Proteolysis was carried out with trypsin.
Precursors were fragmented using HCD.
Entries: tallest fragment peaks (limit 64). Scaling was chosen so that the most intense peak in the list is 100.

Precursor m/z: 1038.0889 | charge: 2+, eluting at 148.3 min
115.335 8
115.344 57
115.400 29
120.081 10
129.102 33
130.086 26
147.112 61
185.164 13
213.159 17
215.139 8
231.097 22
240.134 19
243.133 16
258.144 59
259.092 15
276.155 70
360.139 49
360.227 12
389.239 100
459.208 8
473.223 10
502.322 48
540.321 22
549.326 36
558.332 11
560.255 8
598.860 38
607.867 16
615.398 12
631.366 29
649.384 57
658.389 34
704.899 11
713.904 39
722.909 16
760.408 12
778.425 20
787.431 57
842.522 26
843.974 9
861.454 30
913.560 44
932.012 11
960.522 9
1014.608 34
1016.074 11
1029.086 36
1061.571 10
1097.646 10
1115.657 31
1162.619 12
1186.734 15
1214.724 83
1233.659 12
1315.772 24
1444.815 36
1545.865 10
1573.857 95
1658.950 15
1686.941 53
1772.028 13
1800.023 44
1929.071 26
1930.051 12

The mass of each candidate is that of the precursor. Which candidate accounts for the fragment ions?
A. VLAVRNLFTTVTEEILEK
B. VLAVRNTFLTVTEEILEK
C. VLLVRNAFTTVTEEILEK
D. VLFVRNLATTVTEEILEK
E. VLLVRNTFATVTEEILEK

Choice D, VLFVRNLATTVTEEILEK. The matched b and y ions number 28 for A, 26 for B, 28 for C, 32 for D and 26 for E.

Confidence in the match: almost certain
Fragment annotation:
  120.081 Imm-F
  129.102 y1-H2O
  130.086 y1-NH3
  147.112 y1
  185.164 a2
  213.159 b2
  215.139 internal-EI-CO
  231.097 internal-TE
  243.133 internal-EI
  258.144 y2-H2O
  259.092 internal-EE
  276.155 y2
  360.139 internal-TEE
  360.227 b3
  389.239 y3
  459.208 internal-VTEE
  473.223 internal-TEEI
  502.322 y4
  549.326 b10-H2O++
  558.332 b10++
  598.860 b11-H2O++
  607.867 b11++
  615.398 b5
  631.366 y5
  649.384 b12-H2O++
  658.389 b12++
  713.904 b13-H2O++
  722.909 b13++
  760.408 y6
  778.425 b14-H2O++
  787.431 b14++
  842.522 b7
  843.974 b15++
  861.454 y7
  913.560 b8
  932.012 y16++
  960.522 y8
  1014.608 b9
  1029.086 precursor-H2O++
  1061.571 y9
  1097.646 b10-H2O
  1115.657 b10
  1162.619 y10
  1186.734 a11
  1214.724 b11
  1233.659 y11
  1315.772 b12
  1444.815 b13
  1545.865 a14
  1573.857 b14
  1658.950 a15
  1686.941 b15
  1772.028 a16
  1800.023 b16
  1929.071 b17